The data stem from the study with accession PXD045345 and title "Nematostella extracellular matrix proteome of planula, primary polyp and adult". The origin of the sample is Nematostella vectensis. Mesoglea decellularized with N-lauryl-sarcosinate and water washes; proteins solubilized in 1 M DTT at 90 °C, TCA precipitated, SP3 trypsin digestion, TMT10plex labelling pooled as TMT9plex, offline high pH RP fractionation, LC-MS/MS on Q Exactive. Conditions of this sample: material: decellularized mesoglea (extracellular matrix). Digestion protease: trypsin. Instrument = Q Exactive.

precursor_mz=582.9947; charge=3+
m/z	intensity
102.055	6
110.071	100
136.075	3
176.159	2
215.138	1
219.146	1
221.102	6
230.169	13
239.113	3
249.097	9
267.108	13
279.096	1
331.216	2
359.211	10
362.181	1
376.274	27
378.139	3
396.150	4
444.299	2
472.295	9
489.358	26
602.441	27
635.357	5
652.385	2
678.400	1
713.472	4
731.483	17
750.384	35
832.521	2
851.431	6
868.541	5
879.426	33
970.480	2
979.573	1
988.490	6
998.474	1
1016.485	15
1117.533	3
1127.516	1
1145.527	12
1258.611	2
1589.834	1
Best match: (tmt)-EIYDEHELLK(tmt) (prob. 99%)
Mods: a TMT 6/10/11-plex tag on the N-terminus and a TMT 6/10/11-plex tag on K10
Molecular formula: C74[13C]8H129N15[15N]2O24
Calculated mass: 1745.9605 Da
Interpreted peaks: 110.071 is immonium H, 750.384 is b4, 879.426 is b5, 376.274 is y1, 602.441 is y3, 489.358 is y2, 731.483 is y4, 1016.485 is b6, 230.169 is cleaved tag, 267.108 is internal EH, 1145.527 is b7, 359.211 is b1, 472.295 is b2, 249.097 is internal EH-H2O, 988.490 is a6, 851.431 is a5, 102.055 is immonium E, 635.357 is b3, 868.541 is y5, 396.150 is internal EHE, 713.472 is y4-H2O, 239.113 is internal EH-CO, 136.075 is immonium Y, 378.139 is internal EHE-H2O, 1117.533 is a7, 444.299 is a2, 331.216 is a1, 1258.611 is b8, 998.474 is b6-H2O, 279.096 is internal YD, 979.573 is y6-H2O, 1127.516 is b7-H2O